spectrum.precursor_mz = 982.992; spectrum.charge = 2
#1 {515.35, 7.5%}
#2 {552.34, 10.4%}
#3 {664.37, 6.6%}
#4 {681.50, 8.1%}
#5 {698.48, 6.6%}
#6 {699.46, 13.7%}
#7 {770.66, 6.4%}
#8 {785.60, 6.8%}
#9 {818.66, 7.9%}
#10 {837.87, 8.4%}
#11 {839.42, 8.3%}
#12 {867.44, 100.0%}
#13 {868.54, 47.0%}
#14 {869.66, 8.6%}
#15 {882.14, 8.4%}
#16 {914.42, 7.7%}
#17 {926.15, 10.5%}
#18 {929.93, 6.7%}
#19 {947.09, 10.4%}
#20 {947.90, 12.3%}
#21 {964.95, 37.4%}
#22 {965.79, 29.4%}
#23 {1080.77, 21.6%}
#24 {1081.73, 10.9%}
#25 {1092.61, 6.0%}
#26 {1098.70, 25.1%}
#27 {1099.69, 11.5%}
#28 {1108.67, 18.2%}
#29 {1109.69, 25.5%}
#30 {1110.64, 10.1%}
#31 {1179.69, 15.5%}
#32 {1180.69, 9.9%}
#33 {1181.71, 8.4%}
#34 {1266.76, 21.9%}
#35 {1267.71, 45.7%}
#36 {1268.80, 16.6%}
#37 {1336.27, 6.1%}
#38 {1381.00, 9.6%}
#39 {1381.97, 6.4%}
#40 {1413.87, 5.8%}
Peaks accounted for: 552.34 = y(5) | 699.46 = y(6) +F | 770.66 = y(7) +A | 867.44 = y(8) +P | 1109.69 = y(10) +Q(deam)L | 1180.69 = y(11) +A | 1267.71 = y(12) +S | 698.48 = b(7) | 785.60 = b(8) +S | 1098.70 = b(11) +AQ(deam)L | 1266.76 = b(13) +PA | 1413.87 = b(14) +F | 1092.61 = y(10)-17 | 882.14 = y(17)-18^2 | 681.50 = b(7)-17 | 1080.77 = b(11)-18 | 868.54 = y(8)+i | 1081.73 = b(11)-18+i | 1099.69 = b(11)+i | 1110.64 = y(10)+i | 1181.71 = y(11)+i | 1268.80 = y(12)+i
Ranked matches:
- LASQNALSAQ(deam)LPAFC(cam)SSAK	0.80
- LASQN(deam)ALSAQLPAFC(cam)SSAK	0.10
Neutral mass: 1963.969 Da

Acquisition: Sample species: Populus tremula x Populus alba. Recorded for this sample: strain: INRA 717-1B4; material: leaf; extract: chitin bead affinity pull-down, SDS-PAGE gel slice in-gel tryptic digest. Digestion of the proteins employed trypsin. Note that the instrument was LTQ Orbitrap Velos. Fragment m/z values are accurate only to about 0.5.